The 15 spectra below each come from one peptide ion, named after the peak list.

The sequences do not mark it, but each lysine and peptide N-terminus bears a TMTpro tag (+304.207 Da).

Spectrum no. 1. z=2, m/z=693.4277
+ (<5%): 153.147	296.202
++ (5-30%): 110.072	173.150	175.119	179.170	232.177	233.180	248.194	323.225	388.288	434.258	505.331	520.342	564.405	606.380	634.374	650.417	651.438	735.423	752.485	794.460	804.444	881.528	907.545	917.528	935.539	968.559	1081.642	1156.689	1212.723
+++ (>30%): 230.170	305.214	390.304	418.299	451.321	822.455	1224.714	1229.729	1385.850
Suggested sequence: LSETSIK
Confidence: very high
Chemical formula: C49[13C]14H110N10[15N]4O19
Cleavages seen: 6 of 6
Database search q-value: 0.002
Neutral mass: 1384.841 Da
What each peak is:
305.214: whole tag
390.304: a1
418.299: b1
451.321: y1
505.331: b2
564.405: y2
606.380: a3
634.374: b3
651.438: y3
735.423: b4
752.485: y4
794.460: a5
804.444: b5-H2O
822.455: b5
881.528: y5
907.545: a6
917.528: b6-H2O
935.539: b6
968.559: y6
1385.850: p

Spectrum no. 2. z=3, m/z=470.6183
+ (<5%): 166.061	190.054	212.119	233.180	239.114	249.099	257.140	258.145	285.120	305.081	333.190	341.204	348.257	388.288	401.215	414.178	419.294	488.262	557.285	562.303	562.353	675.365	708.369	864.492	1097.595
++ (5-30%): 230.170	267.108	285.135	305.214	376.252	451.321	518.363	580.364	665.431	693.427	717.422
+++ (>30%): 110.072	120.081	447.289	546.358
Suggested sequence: AAVFHEK
Confidence: very high
Chemical formula: C53[13C]14H106N12[15N]4O16
Cleavages seen: 6 of 6
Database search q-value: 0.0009
Neutral mass: 1408.833 Da
What each peak is:
110.072: imm(H)
120.081: imm(F)
239.114: int. HE-CO
249.099: int. HE-H2O
257.140: int. FH-CO
267.108: int. HE
285.135: int. FH
305.214: whole tag
348.257: a1
376.252: b1
414.178: int. FHE
419.294: a2
447.289: b2
451.321: y1
518.363: a3
546.358: b3
562.353: y2-H2O
580.364: y2
665.431: a4
693.427: b4
717.422: y3
864.492: y4

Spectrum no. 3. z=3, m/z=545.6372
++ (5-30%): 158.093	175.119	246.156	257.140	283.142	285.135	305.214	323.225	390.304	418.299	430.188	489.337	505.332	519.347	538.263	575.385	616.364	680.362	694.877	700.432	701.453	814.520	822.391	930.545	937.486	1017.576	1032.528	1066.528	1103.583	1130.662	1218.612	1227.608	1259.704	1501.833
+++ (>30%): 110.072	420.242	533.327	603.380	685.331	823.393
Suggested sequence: LANPLHFYEAR
Confidence: very high
Chemical formula: C70[13C]7H116N18[15N]2O19
Cleavages seen: 9 of 10
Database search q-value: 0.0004
Neutral mass: 1633.890 Da
What each peak is:
110.072: imm(H)
158.093: y1-NH3
175.119: y1
246.156: y2
257.140: int. HF-CO
283.142: int. ANP
285.135: int. HF
305.214: whole tag
390.304: a1
418.299: b1
489.337: b2
538.263: y4
575.385: a3
603.380: b3
685.331: y5
700.432: b4
822.391: y6
1032.528: y8

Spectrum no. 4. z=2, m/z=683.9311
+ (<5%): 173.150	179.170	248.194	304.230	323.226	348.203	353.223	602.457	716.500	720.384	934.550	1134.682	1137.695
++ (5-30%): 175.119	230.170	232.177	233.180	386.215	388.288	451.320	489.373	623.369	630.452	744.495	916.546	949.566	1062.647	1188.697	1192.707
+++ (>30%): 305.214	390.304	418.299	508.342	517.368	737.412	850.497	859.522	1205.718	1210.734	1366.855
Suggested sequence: LVINDGK
Confidence: very high
Chemical formula: C49[13C]14H109N11[15N]4O17
Cleavages seen: 6 of 6
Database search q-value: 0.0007
Neutral mass: 1365.848 Da
What each peak is:
305.214: whole tag
390.304: a1
418.299: b1
451.320: y1
489.373: a2
508.342: y2
517.368: b2
602.457: a3
623.369: y3
630.452: b3
716.500: a4
720.384: y4-NH3
737.412: y4
744.495: b4
850.497: y5
859.522: b5
916.546: b6
949.566: y6
1366.855: p

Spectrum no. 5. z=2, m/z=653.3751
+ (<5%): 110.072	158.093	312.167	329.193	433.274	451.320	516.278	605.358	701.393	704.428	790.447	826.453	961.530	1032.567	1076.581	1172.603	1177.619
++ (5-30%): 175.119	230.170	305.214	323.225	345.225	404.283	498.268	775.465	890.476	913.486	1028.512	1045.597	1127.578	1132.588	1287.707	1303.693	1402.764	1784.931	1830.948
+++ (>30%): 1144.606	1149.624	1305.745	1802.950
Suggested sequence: VSNVAGEAVR
Confidence: high
Chemical formula: C49[13C]7H97N15[15N]2O18
Cleavages seen: 7 of 9
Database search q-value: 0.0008
Neutral mass: 1304.736 Da
What each peak is:
158.093: y1-NH3
175.119: y1
305.214: whole tag
345.225: y3
404.283: b1
605.358: b3
701.393: y7
704.428: b4
775.465: b5
961.530: b7
1032.567: b8
1305.745: p

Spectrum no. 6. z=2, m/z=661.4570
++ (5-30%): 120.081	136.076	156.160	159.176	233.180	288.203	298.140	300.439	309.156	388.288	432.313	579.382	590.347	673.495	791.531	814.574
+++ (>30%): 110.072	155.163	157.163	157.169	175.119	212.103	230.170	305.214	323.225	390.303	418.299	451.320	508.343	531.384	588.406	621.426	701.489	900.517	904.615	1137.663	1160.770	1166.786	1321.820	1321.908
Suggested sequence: ILGLLGK
Confidence: very high
Chemical formula: C50[13C]14H114N10[15N]4O14
Cleavages seen: 6 of 6
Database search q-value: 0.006
Neutral mass: 1320.899 Da
What each peak is:
305.214: whole tag
390.303: a1
418.299: b1
451.320: y1
508.343: y2
531.384: b2
588.406: b3
621.426: y3
673.495: a4
701.489: b4
791.531: y5
814.574: b5
904.615: y6
1321.908: p

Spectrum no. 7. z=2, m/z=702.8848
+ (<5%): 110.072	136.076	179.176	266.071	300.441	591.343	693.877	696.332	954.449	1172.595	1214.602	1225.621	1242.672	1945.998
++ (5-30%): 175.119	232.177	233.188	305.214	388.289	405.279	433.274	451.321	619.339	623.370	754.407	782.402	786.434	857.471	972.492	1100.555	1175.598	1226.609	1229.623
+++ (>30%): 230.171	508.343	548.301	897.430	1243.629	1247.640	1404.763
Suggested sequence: QDAYDGK
Confidence: very high
Chemical formula: C49[13C]14H99N11[15N]4O20
Cleavages seen: 6 of 6
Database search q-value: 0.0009
Neutral mass: 1403.755 Da
What each peak is:
136.076: imm(Y)
305.214: whole tag
405.279: a1
433.274: b1
451.321: y1
508.343: y2
548.301: b2
591.343: a3
619.339: b3
623.370: y3
693.877: p-H2O(2+)
754.407: a4
782.402: b4
786.434: y4
857.471: y5
897.430: b5
954.449: b6
972.492: y6
1404.763: p

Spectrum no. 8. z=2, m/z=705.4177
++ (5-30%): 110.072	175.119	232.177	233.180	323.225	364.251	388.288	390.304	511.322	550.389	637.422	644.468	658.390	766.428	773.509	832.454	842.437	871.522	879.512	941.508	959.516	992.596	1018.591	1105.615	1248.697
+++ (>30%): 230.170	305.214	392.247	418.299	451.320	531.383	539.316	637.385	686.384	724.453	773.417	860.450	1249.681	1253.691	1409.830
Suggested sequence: SFFSSVK
Confidence: very high
Chemical formula: C54[13C]14H106N10[15N]4O17
Cleavages seen: 6 of 6
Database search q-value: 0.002
Neutral mass: 1408.821 Da
What each peak is:
305.214: whole tag
364.251: a1
392.247: b1
451.320: y1
511.322: a2
539.316: b2
550.389: y2
637.422: y3
658.390: a3
686.384: b3
724.453: y4
773.417: b4
832.454: a5
842.437: b5-H2O
860.450: b5
871.522: y5
941.508: b6-H2O
959.516: b6
1018.591: y6
1409.830: p

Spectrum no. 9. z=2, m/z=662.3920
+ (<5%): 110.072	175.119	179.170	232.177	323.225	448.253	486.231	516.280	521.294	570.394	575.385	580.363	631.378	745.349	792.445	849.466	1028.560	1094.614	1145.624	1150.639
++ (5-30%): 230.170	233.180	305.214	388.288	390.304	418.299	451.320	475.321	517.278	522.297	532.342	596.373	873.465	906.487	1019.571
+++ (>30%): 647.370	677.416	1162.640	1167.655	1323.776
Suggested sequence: LGGDPEK
Confidence: very high
Chemical formula: C46[13C]14H100N10[15N]4O18
Cleavages seen: 6 of 6
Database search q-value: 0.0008
Neutral mass: 1322.769 Da
What each peak is:
305.214: whole tag
390.304: a1
418.299: b1
451.320: y1
475.321: b2
532.342: b3
580.363: y2
647.370: b4
677.416: y3
792.445: y4
849.466: y5
873.465: b6
906.487: y6
1323.776: p

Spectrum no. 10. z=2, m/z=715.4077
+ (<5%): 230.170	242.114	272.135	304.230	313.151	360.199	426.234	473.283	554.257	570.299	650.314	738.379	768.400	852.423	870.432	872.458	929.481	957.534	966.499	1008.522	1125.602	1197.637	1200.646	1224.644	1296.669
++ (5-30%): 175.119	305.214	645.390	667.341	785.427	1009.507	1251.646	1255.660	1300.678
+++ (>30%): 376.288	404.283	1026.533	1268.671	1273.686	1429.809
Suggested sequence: VPGSPTNLANR
Confidence: very high
Chemical formula: C55[13C]7H105N17[15N]2O19
Cleavages seen: 7 of 10
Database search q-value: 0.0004
Neutral mass: 1428.801 Da
What each peak is:
175.119: y1
242.114: int. PGS
272.135: y2-NH3
305.214: whole tag
313.151: int. PTN
360.199: y3
376.288: a1
404.283: b1
426.234: int. PTNL
473.283: y4
554.257: int. PGSPTN
570.299: y5-NH3
645.390: b4
768.400: y7-NH3
785.427: y7
872.458: y8
929.481: y9
957.534: b7
1008.522: y10-H2O
1009.507: y10-NH3
1026.533: y10
1429.809: p

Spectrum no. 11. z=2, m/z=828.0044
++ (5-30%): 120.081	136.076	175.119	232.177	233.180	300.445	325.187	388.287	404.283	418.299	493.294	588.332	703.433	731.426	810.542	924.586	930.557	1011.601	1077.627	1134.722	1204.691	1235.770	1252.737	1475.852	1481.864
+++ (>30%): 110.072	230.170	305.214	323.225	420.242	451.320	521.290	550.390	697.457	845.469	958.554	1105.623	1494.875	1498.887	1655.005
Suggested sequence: DTPLNIFVK
Confidence: very high
Chemical formula: C65[13C]14H129N13[15N]4O20
Cleavages seen: 7 of 8
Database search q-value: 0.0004
Neutral mass: 1653.994 Da
What each peak is:
120.081: imm(F)
305.214: whole tag
325.187: int. PLN
420.242: b1
451.320: y1
493.294: a2
521.290: b2
550.390: y2
697.457: y3
703.433: a4
731.426: b4
810.542: y4
845.469: b5
924.586: y5
930.557: a6
958.554: b6
1077.627: a7
1105.623: b7
1134.722: y7
1204.691: b8
1235.770: y8
1655.005: p

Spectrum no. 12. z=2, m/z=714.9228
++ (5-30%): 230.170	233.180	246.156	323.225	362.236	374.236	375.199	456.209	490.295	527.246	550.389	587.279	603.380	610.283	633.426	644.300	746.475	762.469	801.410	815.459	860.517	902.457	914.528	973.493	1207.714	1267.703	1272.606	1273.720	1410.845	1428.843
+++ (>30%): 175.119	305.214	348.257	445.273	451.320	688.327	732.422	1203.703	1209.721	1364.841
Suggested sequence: GQLEM[Oxidation]VK
Confidence: high
Chemical formula: C50[13C]14H111N11[15N]4O18S
Cleavages seen: 6 of 6
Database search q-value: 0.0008
Neutral mass: 1427.831 Da
What each peak is:
305.214: whole tag
362.236: b1
451.320: y1
490.295: b2
550.389: y2
603.380: b3
633.426: y3-CH4SO
732.422: b4
762.469: y4-CH4SO
815.459: b5-CH4SO
914.528: b6-CH4SO
1428.843: p

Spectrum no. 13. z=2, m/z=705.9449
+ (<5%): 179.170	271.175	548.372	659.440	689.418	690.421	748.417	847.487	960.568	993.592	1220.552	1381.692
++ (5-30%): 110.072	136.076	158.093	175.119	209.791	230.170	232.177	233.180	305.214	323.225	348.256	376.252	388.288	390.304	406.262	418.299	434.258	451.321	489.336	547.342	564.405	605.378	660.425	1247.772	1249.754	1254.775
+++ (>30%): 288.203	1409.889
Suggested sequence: ISNEVLK
Confidence: high
Chemical formula: C51[13C]14H113N11[15N]4O18
Cleavages seen: 4 of 6
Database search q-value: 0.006
Neutral mass: 1409.875 Da
What each peak is:
305.214: whole tag
390.304: a1
418.299: b1
451.321: y1
564.405: y2
748.417: b4
847.487: b5
960.568: b6
993.592: y6

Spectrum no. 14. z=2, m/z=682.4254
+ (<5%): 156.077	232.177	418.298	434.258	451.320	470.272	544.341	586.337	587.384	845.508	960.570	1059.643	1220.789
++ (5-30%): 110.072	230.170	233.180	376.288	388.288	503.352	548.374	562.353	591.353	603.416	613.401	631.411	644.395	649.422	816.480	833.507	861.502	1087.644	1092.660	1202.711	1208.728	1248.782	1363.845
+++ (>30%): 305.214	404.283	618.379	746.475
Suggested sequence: VVDPTKP
Confidence: very high
Chemical formula: C50[13C]14H108N10[15N]4O17
Cleavages seen: 6 of 6
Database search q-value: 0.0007
Neutral mass: 1362.836 Da
What each peak is:
305.214: whole tag
376.288: a1
404.283: b1
503.352: b2
548.374: y2
618.379: b3
631.411: y3-H2O
649.422: y3
746.475: y4
816.480: b5
861.502: y5
960.570: y6
1220.789: a6
1248.782: b6
1363.845: p

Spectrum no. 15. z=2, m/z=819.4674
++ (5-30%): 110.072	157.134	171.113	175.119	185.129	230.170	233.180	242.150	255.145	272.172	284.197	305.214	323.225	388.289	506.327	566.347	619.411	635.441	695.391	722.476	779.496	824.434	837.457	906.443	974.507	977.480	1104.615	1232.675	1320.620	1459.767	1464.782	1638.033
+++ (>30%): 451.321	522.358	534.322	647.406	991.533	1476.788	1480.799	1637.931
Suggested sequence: TGALPGPGPLSNPR
Confidence: high
Chemical formula: C66[13C]7H121N19[15N]2O21
Cleavages seen: 6 of 13
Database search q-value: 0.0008
Neutral mass: 1636.920 Da
What each peak is:
175.119: y1
242.150: int. GAL
255.145: y2-NH3
272.172: y2
305.214: whole tag
506.327: a3
534.322: b3
619.411: a4
647.406: b4
837.457: y8
974.507: y10-NH3
991.533: y10
1104.615: y11
1232.675: y13
1637.931: p

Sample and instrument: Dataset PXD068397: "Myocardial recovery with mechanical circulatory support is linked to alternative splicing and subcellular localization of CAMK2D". Taxonomy: Homo sapiens. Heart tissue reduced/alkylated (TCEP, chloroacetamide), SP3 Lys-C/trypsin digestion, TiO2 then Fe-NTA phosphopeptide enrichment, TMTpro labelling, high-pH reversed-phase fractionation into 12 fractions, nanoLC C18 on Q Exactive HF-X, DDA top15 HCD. Cleaved with trypsin. The spectra were recorded on Q Exactive HF-X. Peaks come from MaxQuant's processed lists, in which most multiply charged fragments are given as 1+.